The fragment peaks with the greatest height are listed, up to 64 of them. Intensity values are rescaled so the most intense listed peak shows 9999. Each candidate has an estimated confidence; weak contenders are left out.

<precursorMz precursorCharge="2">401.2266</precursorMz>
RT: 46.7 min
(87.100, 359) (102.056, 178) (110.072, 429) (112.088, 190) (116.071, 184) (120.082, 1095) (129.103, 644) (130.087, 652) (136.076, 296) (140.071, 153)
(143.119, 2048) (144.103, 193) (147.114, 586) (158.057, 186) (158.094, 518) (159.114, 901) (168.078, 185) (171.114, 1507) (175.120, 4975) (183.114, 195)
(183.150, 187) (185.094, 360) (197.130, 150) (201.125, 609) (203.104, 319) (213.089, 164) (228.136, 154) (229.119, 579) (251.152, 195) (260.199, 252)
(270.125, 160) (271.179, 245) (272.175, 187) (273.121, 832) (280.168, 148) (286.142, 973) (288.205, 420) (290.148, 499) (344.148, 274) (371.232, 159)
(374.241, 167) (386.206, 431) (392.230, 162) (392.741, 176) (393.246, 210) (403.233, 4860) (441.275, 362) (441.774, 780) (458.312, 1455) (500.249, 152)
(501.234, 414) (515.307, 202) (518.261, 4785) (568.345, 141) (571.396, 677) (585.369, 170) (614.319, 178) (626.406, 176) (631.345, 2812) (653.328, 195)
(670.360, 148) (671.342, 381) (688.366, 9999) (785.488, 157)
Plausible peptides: {"LGLDLDR": "very likely, 90%", "IGLEVDR": "long shot, 5%"}
Another sequence also explains some of the peaks.
Mods: none; Formula: C34H60N10O12; Theoretical neutral mass: 800.4392 Da; Precursor error: -0.7 ppm; Share of listed intensity explained: 72%; Protein's organism: Sus scrofa; Measured neutral mass: 800.439 Da; Residues whose order the peaks leave open: none
Identified fragments (first sequence): 112.09 (imm(R-NH3)), 143.12 (a2), 158.09 (y1-NH3), 171.11 (b2), 175.12 (y1), 201.13 (int LD-CO), 229.12 (int LD), 273.12 (y2-NH3), 286.14 (int GLD), 290.15 (y2), 344.15 (int DLD), 386.21 (y3-NH3), 403.23 (y3), 500.25 (y4-H2O), 501.23 (y4-NH3), 518.26 (y4), 614.32 (y5-NH3), 631.35 (y5), 670.36 (y6-H2O), 671.34 (y6-NH3), 688.37 (y6)

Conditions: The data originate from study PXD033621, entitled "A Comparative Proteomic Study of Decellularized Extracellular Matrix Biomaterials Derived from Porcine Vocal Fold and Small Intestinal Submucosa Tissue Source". Organism(s): Sus scrofa. Conditions of this sample: material: vocal fold; treatment: decellularized. Proteins were digested with trypsin. Tandem mass spectra were obtained on Orbitrap Fusion.